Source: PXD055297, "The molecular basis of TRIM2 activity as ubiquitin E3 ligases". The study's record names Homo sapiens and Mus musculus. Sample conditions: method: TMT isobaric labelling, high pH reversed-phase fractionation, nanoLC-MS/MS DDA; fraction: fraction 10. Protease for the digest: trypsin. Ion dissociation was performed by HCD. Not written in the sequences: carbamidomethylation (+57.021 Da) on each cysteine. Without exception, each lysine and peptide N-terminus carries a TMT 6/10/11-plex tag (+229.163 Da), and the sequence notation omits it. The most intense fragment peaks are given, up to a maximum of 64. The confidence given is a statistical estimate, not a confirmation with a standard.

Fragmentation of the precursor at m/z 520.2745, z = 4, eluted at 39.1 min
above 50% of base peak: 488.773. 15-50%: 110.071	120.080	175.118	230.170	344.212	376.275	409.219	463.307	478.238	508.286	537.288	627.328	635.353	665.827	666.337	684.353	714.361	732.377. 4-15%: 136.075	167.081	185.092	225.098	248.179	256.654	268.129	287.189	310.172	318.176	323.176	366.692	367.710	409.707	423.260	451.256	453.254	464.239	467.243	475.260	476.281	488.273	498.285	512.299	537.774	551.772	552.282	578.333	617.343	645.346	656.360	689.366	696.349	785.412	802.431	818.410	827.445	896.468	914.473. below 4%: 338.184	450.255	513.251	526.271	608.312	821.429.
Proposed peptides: {"NHAHEHFLDLGDSK": "99%"}
PTMs: only the fixed ones | Chemical formula: C86[13C]8H142N24[15N]2O27 | Share of listed intensity explained: 45% | Backbone bonds with an ion: 11 of 13 | Protein: PH-interacting protein (Phip, Q8VDD9) | Position in protein: 774-787 | Observed mass: 2077.069 Da
Fragment assignments:
| m/z | ion |
|---|---|
| 110.071 | imm H |
| 120.080 | imm F |
| 230.170 | whole tag |
| 344.212 | b1 |
| 376.275 | y1 |
| 409.707 | b5^2 |
| 463.307 | y2 |
| 464.239 | b2-17 |
| 478.238 | b6^2 |
| 488.773 | y7^2 |
| 551.772 | b7^2 |
| 578.333 | y3 |
| 608.312 | b8^2 |
| 617.343 | y4-18 |
| 635.353 | y4 |
| 665.827 | b9^2 |
| 689.366 | b4 |
| 818.410 | b5 |